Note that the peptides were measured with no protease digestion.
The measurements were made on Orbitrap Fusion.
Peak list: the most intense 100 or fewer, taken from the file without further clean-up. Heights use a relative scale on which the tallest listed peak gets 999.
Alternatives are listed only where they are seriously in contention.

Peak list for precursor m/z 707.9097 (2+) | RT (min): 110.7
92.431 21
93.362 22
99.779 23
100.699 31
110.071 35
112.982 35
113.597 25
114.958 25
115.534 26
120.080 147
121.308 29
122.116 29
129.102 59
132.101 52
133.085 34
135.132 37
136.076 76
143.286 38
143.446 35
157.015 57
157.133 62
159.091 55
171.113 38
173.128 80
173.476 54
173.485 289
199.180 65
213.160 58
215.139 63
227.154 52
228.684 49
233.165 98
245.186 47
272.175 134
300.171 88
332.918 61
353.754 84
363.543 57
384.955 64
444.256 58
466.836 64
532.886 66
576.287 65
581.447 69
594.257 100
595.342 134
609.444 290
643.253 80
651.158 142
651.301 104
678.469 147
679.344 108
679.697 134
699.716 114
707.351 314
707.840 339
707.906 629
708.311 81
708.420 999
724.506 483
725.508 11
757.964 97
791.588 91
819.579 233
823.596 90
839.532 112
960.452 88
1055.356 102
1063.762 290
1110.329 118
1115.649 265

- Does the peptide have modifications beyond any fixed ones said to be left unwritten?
  No reportable modification.

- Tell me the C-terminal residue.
  Leucine or isoleucine, symbol L/I.

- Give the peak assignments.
    707.906 prec++
  724.506 y(6)
  1115.649 y(9)
  120.080 imm F
  272.175 a(2)
  839.532 y(7)
  300.171 b(2)
  576.287 b(4)
  159.091 imm W
  132.101 y(1)
  245.186 y(2)
  725.508 y(6) iso1

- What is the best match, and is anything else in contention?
  WIFEDPRLILI - 0.95

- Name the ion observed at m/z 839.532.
  That's y(7) at m/z 839.532, in other words the last 7 residues (DPRLILI), charge 1+.

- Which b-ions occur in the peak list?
  b2 and b4.

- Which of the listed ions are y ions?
  y1, y2, y6, y7 and y9.

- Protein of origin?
  Integrator complex subunit 15 (INTS15, Q96N11), residues 209 to 219.